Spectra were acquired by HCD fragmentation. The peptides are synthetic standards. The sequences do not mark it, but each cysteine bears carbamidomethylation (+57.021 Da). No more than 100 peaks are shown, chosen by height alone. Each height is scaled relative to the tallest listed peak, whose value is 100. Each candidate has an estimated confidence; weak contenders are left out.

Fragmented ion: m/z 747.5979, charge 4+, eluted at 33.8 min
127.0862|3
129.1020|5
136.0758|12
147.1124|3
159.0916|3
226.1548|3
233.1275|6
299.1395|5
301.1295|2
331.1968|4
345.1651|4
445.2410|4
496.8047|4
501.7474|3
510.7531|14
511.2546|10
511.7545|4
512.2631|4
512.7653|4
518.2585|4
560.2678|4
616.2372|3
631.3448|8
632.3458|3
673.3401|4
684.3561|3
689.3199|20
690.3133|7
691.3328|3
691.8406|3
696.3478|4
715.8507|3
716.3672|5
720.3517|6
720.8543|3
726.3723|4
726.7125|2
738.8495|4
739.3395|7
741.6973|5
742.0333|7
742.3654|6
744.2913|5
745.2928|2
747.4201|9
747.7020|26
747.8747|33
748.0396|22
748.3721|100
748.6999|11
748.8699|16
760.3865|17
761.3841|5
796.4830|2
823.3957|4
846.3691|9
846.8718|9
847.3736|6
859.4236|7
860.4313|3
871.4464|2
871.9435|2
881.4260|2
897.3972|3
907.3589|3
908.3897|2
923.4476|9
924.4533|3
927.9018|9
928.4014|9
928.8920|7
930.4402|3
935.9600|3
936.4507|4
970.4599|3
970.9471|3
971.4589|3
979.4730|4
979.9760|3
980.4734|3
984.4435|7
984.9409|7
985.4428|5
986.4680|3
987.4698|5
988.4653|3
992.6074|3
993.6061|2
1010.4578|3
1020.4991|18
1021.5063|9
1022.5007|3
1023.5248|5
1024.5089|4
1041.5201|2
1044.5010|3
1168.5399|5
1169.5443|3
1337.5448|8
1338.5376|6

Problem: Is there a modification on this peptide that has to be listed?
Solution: No modification to report.

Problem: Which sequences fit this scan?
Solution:
1) HYEGEQYTSNQPKEYLPYSLDNPSK: 99%

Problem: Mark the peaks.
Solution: 1020.50 is y9, 760.39 is y7, 510.75 is y9²⁺, 136.08 is imm. Y, 511.25 is y9²⁺ iso1, 846.37 is b14²⁺, 928.40 is b15²⁺ iso1, 846.87 is b14²⁺ iso1, 927.90 is b15²⁺, 923.45 is y8, 1021.51 is y9 iso1, 631.34 is internal-PKEYL, 1337.54 is b11, 690.31 is internal-PYSLDN, 984.44 is b16²⁺, 984.94 is b16²⁺ iso1, 1338.54 is b11 iso1, 847.37 is b14²⁺ iso2, 985.44 is b16²⁺ iso2, 744.29 is b6, 129.10 is y1-H2O, 761.38 is y7 iso1, 560.27 is y5, 511.75 is y9²⁺ iso2, 445.24 is y4, 331.20 is y3, 518.26 is internal-PKEY, 924.45 is y8 iso1, 632.35 is internal-PKEYL iso1, 616.24 is b5, 907.36 is b7, 501.75 is y9-H2O²⁺, 147.11 is y1, 1022.50 is y9 iso2, 301.13 is b2, 745.29 is b6 iso1